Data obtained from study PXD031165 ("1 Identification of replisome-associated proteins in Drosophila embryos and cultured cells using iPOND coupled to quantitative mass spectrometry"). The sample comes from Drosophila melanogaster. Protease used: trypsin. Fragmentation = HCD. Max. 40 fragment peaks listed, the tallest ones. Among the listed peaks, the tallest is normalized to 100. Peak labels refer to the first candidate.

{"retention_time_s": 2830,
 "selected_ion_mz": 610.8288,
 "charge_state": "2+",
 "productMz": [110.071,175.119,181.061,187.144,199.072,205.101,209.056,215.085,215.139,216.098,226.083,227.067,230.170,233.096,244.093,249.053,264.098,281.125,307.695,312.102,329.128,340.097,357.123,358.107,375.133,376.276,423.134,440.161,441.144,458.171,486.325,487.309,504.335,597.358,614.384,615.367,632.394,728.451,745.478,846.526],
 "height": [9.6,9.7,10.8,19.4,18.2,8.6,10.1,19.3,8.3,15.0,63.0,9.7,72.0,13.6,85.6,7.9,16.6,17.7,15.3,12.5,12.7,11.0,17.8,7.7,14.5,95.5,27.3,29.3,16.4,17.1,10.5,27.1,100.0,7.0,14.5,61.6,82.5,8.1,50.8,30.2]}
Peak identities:
376.276 → y1
504.335 → y2
632.394 → y3
745.478 → y4
846.526 → y5
244.093 → b2
375.133 → b3
486.325 → y2-H2O
487.309 → y2-NH3
614.384 → y3-H2O
615.367 → y3-NH3
728.451 → y4-NH3
226.083 → b2-H2O
227.067 → b2-NH3
357.123 → b3-H2O
358.107 → b3-NH3
458.171 → b4-H2O
216.098 → a2
187.144 → int TL-CO
205.101 → int MT-CO
215.085 → int MT-H2O
215.139 → int TL
233.096 → int MT
230.170 → cleaved tag
Best candidate: ENMTLQQK[TMT6plex]
Conf.: 0.99
Not ruled out: none
Elemental formula: C48[13C]4H90N13[15N]O17S; Monoisotopic mass: 1219.6434 Da; Cleavages seen: 6 of 7; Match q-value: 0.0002; Protein: DNA topoisomerase 2 (Top2, P15348); Location: 360-367; Order not shown by the fragments: E1-N2